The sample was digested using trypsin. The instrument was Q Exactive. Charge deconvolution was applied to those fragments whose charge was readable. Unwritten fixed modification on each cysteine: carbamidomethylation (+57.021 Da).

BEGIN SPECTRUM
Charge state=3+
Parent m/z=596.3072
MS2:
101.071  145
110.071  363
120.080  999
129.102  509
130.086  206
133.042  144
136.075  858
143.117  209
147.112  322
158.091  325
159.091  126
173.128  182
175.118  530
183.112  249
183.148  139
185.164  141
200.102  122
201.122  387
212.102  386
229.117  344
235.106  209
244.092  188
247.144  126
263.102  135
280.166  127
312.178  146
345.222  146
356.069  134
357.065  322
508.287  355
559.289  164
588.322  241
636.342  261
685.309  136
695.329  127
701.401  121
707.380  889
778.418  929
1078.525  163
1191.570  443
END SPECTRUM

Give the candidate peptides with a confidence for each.
IDVDQNPNLAAQYGIR
Probability: 99%

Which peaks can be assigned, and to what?
101.071 is immonium Q | 136.075 is immonium Y | 158.091 is y1-NH3 | 175.118 is y1 | 200.102 is AQ internal | 201.122 is a2 | 212.102 is NP internal | 229.117 is b2 | 244.092 is DQ internal | 345.222 is y3 | 508.287 is y4 | 636.342 is y5 | 685.309 is b6 | 707.380 is y6 | 778.418 is y7

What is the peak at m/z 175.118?
The peak at m/z 175.118 belongs to y1, i.e. the last residue (R), charge 1+.

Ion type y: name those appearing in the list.
y1, y3, y4, y5, y6 and y7.

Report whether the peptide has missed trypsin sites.
No site was missed.